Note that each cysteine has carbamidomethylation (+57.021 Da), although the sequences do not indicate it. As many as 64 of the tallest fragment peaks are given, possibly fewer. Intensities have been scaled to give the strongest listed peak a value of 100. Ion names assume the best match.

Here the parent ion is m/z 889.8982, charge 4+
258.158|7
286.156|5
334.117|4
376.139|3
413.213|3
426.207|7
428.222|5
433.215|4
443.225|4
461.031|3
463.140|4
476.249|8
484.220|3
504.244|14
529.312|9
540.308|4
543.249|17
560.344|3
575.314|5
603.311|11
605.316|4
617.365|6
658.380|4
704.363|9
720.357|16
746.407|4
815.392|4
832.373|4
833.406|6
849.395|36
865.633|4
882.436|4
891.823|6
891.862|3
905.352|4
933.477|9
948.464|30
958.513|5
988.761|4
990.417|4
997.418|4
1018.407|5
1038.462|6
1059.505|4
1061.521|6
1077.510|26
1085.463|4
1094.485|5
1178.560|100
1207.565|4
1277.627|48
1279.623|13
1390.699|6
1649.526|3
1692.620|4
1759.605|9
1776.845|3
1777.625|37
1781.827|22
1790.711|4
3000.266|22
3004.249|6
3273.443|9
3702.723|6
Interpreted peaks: {"428.22": "y4", "543.25": "y5 +N[Deamidated]", "1018.41": "y8 +ECW", "997.42": "y18++", "3000.27": "y26", "1038.46": "y27+++ +L", "286.16": "b2 +VW", "1790.71": "y16-NH3", "426.21": "b4-H2O", "258.16": "a2"}
Ranked matches:
- VWSALPYTICKDESVTAGTSNEEECWN[Deamidated]GHSK | 0.60
- another sequence or form | 0.40

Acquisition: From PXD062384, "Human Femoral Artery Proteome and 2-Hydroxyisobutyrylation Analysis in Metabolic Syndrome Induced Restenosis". The sample was obtained from Homo sapiens. The protease here was trypsin. The spectra were recorded on timsTOF Pro. Charge deconvolution was applied to those fragments whose charge was readable.